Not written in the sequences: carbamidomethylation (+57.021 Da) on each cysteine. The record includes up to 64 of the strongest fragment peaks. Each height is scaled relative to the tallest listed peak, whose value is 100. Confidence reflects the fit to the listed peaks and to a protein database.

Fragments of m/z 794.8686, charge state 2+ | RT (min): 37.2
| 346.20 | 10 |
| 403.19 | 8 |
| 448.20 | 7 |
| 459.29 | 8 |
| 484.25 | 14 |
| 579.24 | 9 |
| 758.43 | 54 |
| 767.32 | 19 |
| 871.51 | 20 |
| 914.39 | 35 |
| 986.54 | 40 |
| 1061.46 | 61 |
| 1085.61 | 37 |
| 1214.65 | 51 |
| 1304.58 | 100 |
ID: NAVGSVFFSTMEDGK
ID confidence: 90%
Precursor mass error: -0.8 ppm | Bonds covered: 6 of 14 | Protein: Phytyl ester synthase 1, chloroplastic (PES1, Q9ZVN2) | Protein positions: 419-433 | Order taken from the database: N1-V3, G4-V6, S9-T10, E12-K15
Ions assigned:
| 346.20 | 10 | [unknown]
| 403.19 | 8 | [unknown]
| 448.20 | 7 | [y4]
| 459.29 | 8 | [unknown]
| 484.25 | 14 | [unknown]
| 579.24 | 9 | [y5]
| 758.43 | 54 | [unknown]
| 767.32 | 19 | [y7]
| 871.51 | 20 | [unknown]
| 914.39 | 35 | [y8]
| 986.54 | 40 | [unknown]
| 1061.46 | 61 | [y9]
| 1085.61 | 37 | [unknown]
| 1214.65 | 51 | [unknown]
| 1304.58 | 100 | [y12]
Likely also present: VSSVEVDLPAMLAQK/2 at m/z 793.93, with y4 = 459.29, y8 = 871.51, y10 = 1085.61, y11 = 1214.65

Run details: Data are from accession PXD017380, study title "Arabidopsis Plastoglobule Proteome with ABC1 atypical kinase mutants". Sample origin: Arabidopsis thaliana. Enzyme: trypsin. Spectrometer: Q Exactive.